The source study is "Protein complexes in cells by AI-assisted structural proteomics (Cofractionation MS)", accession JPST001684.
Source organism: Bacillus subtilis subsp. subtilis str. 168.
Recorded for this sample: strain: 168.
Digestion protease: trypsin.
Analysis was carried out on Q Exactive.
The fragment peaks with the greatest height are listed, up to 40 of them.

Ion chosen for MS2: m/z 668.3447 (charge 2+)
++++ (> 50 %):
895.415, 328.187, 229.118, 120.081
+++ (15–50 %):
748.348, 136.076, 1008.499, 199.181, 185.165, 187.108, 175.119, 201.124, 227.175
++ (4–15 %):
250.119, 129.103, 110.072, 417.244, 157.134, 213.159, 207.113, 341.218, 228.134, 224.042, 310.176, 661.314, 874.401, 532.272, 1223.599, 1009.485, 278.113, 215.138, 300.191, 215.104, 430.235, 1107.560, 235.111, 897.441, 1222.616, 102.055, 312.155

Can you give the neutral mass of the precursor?
M = (m/z − 1.00728) × 2 = 1334.675 Da.

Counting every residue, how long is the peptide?
The peptide has 11 residues.

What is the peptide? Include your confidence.
- IDVLFSEDLER (0.99)

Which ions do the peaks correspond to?
y7 = 895.415, b3 = 328.187, b2 = 229.118, Imm-F = 120.081, y6 = 748.348, y8 = 1008.499, internal VL-CO = 185.165, internal DV-CO = 187.108, y1 = 175.119, a2 = 201.124, y3 = 417.244, internal VL = 213.159, b3-H2O = 310.176, y5 = 661.314, y4 = 532.272, a3 = 300.191, internal DV = 215.104, y9 = 1107.560, Imm-E = 102.055

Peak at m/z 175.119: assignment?
m/z 175.119 is identified as y1, representing the last residue (R), charge 1+.